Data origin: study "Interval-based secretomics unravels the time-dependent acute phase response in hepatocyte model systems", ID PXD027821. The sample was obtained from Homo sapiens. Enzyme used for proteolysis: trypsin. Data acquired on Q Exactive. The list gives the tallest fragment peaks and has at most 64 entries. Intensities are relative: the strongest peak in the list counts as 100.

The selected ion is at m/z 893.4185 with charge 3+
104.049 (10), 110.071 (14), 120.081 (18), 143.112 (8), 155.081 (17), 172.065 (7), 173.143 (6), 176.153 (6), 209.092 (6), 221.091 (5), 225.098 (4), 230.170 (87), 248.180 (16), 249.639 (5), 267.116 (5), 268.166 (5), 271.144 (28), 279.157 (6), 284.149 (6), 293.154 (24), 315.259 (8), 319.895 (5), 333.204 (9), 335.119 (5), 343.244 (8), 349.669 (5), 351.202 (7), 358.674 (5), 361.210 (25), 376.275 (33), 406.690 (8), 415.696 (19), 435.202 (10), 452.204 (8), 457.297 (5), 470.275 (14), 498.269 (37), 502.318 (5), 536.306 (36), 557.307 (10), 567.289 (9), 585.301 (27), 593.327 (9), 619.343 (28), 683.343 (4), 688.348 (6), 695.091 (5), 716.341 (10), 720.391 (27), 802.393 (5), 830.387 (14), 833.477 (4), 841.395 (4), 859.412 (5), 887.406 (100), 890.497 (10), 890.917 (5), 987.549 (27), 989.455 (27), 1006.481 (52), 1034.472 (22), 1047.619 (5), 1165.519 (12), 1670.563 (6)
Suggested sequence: (+229.16)-MHSMNGFMYGNQPGLTM(+15.99)C(+57.02)K(+229.16) [0.99]
Formula: C108[13C]8H182N28[15N]2O32S5 | Calculated mass: 2677.2349 Da | Intensity explained: 80% | Cleavages seen: 11 of 18 | Residues the ladder does not order: Y9-T16
Marked peaks: {"H immonium": 110.071, "F immonium": 120.081, "int. PG": 155.081, "int. YG": 221.091, "int. HS": 225.098, "intact tag": 230.170, "b2++": 249.639, "int. PGL": 268.166, "b3-H2O++": 284.149, "b3++": 293.154, "b4-H2O++": 349.669, "b4++": 358.674, "b1": 361.210, "y1": 376.275, "b5-H2O++": 406.690, "b5++": 415.696, "b6-H2O++": 435.202, "a2": 470.275, "b2": 498.269, "y2": 536.306, "a3": 557.307, "b3-H2O": 567.289, "b3": 585.301, "y3-CH4SO": 619.343, "y3": 683.343, "a4": 688.348, "b4": 716.341, "y4-CH4SO": 720.391, "a5": 802.393, "b5": 830.387, "y5-CH4SO": 833.477, "a6": 859.412, "b6": 887.406, "y6-CH4SO": 890.497, "y7-CH4SO": 987.549, "b16-H2O++": 989.455, "a7": 1006.481, "b7": 1034.472, "b8": 1165.519}